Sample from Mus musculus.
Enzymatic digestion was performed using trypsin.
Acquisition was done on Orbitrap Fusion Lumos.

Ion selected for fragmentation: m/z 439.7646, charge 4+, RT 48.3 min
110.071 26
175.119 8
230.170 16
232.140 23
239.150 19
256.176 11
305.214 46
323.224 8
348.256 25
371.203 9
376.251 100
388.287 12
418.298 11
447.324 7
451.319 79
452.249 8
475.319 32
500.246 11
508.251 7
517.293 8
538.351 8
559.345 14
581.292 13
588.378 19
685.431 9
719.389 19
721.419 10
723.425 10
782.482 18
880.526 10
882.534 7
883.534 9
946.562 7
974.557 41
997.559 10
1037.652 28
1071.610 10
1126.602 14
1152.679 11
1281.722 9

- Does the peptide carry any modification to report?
  Yes; a TMTpro tag on the N-terminus and a TMTpro tag on K10.

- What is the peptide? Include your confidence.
  (+304.21)-AVEDVRPPHK(+304.21)
Match probability: 99%
Could also be: nothing close

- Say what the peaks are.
  b1 376.25 | y1 451.32 | whole tag 305.21 | b6 974.56 | b2 475.32 | y6 1037.65 | immonium H 110.07 | a1 348.26 | b4 719.39 | y2 588.38 | y4 782.48 | y7 1152.68 | int. VR 256.18 | int. EDVR 500.25 | b7 1071.61 | y8 1281.72 | y3 685.43 | int. DVR 371.20 | a6 946.56 | a2 447.32

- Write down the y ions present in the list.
  y1, y2, y3, y4, y6, y7 and y8.

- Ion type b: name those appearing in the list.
  b1, b2, b4, b6 and b7.

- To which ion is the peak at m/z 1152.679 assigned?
  The peak at m/z 1152.679 is assigned to y7, which represents the last 7 residues (DVRPPHK), charge 1+.

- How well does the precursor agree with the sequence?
  With a calculated m/z of 439.7645, the error comes to +0.3 ppm.